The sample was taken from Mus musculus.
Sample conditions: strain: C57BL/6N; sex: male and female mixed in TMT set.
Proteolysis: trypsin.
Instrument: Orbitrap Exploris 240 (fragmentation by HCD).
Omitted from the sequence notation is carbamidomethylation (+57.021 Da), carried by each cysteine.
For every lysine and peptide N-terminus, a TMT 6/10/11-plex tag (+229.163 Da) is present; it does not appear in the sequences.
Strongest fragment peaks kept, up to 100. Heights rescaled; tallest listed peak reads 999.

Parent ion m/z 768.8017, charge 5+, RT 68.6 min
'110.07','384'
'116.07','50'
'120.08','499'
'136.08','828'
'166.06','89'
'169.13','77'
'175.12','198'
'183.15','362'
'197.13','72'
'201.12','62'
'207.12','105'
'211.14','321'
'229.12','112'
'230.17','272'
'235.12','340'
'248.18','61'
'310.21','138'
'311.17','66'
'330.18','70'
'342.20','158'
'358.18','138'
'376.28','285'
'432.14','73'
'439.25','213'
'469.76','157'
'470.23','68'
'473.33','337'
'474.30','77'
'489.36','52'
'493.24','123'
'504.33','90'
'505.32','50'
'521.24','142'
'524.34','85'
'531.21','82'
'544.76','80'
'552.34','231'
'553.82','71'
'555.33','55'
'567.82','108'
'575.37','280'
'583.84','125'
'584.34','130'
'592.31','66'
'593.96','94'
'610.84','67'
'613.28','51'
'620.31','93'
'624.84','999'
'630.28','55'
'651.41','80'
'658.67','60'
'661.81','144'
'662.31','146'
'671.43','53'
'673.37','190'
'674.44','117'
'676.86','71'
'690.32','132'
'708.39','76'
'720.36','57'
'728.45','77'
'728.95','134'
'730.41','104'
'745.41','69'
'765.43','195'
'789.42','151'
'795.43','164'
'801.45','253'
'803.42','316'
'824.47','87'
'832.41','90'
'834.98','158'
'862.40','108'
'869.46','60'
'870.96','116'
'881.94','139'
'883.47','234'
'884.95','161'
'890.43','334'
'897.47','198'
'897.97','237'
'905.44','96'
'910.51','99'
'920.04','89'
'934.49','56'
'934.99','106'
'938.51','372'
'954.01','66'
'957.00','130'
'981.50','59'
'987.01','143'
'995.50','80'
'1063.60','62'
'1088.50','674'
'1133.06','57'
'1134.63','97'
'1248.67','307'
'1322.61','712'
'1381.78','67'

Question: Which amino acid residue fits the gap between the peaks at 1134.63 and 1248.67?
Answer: Difference 114.04, in line with asparagine (N) (residue mass 114.04).

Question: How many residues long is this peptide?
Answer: Residues: 32.

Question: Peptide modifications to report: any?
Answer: No.

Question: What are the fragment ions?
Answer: [(175.12, "y1 +R"), (690.32, "y6"), (862.40, "y8 +TA"), (1088.50, "y10 +PE"), (544.76, "y10++"), (613.28, "y11++ +H"), (1322.61, "y12 +P"), (661.81, "y12++"), (832.41, "y15++ +ELV"), (881.94, "y16++ +V"), (987.01, "y18++ +PL"), (730.41, "b4"), (801.45, "b5 +A"), (938.51, "b6 +H"), (469.76, "b6++"), (1134.63, "b8 +PV"), (567.82, "b8++"), (1248.67, "b9 +N"), (624.84, "b9++"), (673.37, "b10++ +P"), (803.42, "b12++ +PY"), (884.95, "b13++ +Y"), (934.49, "b14++ +V"), (910.51, "a6"), (169.13, "int. PV-CO"), (183.15, "int. PL-CO"), (197.13, "int. PV"), (201.12, "int. VE-CO"), (207.12, "int. HP-CO"), (211.14, "int. PL"), (229.12, "int. VE"), (235.12, "int. HP"), (310.21, "int. VPL"), (311.17, "int. PVN"), (342.20, "int. LVE"), (358.18, "int. PPY"), (439.25, "int. PLVE"), (521.24, "int. PPYY"), (552.34, "int. PLVEL"), (620.31, "int. PPYYV"), (651.41, "int. PLVELV"), (110.07, "immonium H"), (136.08, "immonium Y"), (230.17, "cleaved tag"), (662.31, "y12++ isotope"), (934.99, "b14++ isotope")]

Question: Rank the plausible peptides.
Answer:
1. QCIVAHPVNPPYYVPLVELVPHPETAPATMDR (0.99)

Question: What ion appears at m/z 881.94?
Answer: It is y16++ at m/z 881.94: the last 16 residues (VELVPHPETAPATMDR), charge 2+.

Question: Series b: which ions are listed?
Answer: b4, b5, b6, b8, b9, b10, b12, b13 and b14.

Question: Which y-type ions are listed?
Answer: y1, y6, y8, y10, y11, y12, y15, y16 and y18.